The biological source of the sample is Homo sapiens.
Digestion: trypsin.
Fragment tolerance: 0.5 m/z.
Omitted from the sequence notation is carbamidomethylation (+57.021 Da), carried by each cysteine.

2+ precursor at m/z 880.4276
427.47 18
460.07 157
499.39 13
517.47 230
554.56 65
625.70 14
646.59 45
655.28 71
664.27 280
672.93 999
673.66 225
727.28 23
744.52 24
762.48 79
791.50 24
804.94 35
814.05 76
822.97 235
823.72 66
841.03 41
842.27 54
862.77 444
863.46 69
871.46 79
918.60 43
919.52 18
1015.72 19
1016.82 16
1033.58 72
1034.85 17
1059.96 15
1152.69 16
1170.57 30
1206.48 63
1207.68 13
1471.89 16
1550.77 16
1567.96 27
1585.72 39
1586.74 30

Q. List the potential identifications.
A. DANDPVDDRHAPPGKR
Certainty: 99%
Lower-ranked matches: n/a

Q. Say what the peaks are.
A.
y8(2+) 460.07
y9(2+) 517.47
y12-H2O(2+) or y12-NH3(2+) 664.27
y12(2+) 672.93
b7 727.28
y7-H2O 744.52
y7 762.48
y15-H2O(2+) 814.05
y15(2+) 822.97
b8 842.27
precursor-H2O(2+) 871.46
y8 918.60
y8 isotope 919.52
y9 1033.58
b11 1206.48
b15 1585.72
b15 isotope 1586.74

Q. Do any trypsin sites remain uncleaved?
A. Missed after R9 and K15; count 2.

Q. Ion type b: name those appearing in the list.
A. b7, b8, b11 and b15.

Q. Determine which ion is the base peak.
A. m/z 672.93 is due to y12(2+), that is, the last 12 residues (PVDDRHAPPGKR), charge 2+.